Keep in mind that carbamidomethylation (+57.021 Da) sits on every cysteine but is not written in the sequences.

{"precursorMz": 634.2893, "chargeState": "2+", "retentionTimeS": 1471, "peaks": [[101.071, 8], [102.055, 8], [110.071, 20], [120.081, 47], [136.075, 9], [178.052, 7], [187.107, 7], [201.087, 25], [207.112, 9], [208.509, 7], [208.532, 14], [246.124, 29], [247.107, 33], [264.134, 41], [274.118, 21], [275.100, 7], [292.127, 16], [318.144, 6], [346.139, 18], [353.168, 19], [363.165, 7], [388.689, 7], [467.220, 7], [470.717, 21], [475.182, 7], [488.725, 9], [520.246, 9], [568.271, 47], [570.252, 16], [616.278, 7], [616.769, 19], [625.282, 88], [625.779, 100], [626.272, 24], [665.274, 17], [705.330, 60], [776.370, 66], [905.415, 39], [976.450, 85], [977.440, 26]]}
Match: QYAEAHTRYE [secure]
Formula: C55H78N16O19; Mass error: +0.9 ppm; Intensity explained: 74%; Backbone bonds with an ion: 7 of 9; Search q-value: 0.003; Protein: Small ribosomal subunit protein bS1 (rpsA, A0A9R0UBF5); Organism: Amycolatopsis mediterranei; Neutral mass: 1266.564 Da; Order taken from the database: R8-E10
Ion assignments: a1 at 101.07, Imm-E at 102.06, Imm-H at 110.07, Imm-Y at 136.08, int. AE at 201.09, a2 at 264.13, b2-H2O at 274.12, b2-NH3 at 275.10, b2 at 292.13, b3-NH3 at 346.14, y5²⁺ at 353.17, b3 at 363.17, y6²⁺ at 388.69, y3 at 467.22, b8-NH3²⁺ at 470.72, b4-NH3 at 475.18, y8²⁺ at 488.73, y4 at 568.27, y9²⁺ at 570.25, precursor-H2O²⁺ at 625.28, precursor-NH3²⁺ at 625.78, y5 at 705.33, y6 at 776.37, y7 at 905.42, y8 at 976.45

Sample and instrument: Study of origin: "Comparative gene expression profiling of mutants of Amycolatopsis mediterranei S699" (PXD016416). Organism of origin: Amycolatopsis mediterranei S699. Sample conditions: material: cells. The proteins were cleaved with trypsin. What were the spectra measured on? Q Exactive.